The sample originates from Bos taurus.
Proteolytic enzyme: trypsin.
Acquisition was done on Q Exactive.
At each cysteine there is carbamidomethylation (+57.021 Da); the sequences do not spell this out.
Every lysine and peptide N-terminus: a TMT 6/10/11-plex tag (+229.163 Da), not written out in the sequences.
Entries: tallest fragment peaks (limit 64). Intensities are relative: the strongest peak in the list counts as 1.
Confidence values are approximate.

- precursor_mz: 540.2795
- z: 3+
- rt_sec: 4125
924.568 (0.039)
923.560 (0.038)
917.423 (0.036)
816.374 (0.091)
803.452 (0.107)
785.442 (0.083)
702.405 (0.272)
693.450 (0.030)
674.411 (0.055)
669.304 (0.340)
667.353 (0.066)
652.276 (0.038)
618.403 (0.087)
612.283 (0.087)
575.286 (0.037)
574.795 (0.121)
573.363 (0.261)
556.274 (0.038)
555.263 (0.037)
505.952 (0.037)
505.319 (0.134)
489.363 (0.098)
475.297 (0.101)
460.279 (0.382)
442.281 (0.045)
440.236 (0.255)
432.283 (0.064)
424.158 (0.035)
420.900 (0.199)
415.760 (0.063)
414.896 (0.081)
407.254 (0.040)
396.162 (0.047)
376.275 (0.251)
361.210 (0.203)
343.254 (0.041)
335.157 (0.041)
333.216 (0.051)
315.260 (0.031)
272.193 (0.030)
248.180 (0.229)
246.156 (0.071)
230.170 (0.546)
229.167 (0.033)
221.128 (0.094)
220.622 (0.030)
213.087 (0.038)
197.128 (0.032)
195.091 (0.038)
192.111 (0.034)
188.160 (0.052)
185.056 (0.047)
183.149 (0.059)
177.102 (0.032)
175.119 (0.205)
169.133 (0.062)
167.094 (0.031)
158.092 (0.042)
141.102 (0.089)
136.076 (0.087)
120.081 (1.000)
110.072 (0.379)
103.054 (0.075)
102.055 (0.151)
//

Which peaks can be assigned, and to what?
immonium E = 102.055, immonium H = 110.072, immonium F = 120.081, y(1)-NH3 = 158.092, y(1) = 175.119, y(3) 2+ = 192.111, y(4) 2+ = 220.622, cleaved tag = 230.170, y(2) = 246.156, a(1) = 333.216, y(7) 2+ = 335.157, b(1) = 361.210, a(2) = 432.283, y(4) = 440.236, b(2) = 460.279, y(5) = 555.263, b(3) = 573.363, y(6) = 612.283, y(7)-NH3 = 652.276, y(7) = 669.304, a(4) = 674.411, b(4) = 702.405, b(5)-H2O = 785.442, b(5) = 803.452, y(8) = 816.374, y(9) = 917.423

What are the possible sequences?
MVLETFGGDGHAR
Posterior probability: 99%
Also possible: -

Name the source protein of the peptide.
Fibrinogen alpha chain (FGA, P02672), residues 262 to 274.

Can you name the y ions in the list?
y1, y2, y3, y4, y5, y6, y7, y8 and y9.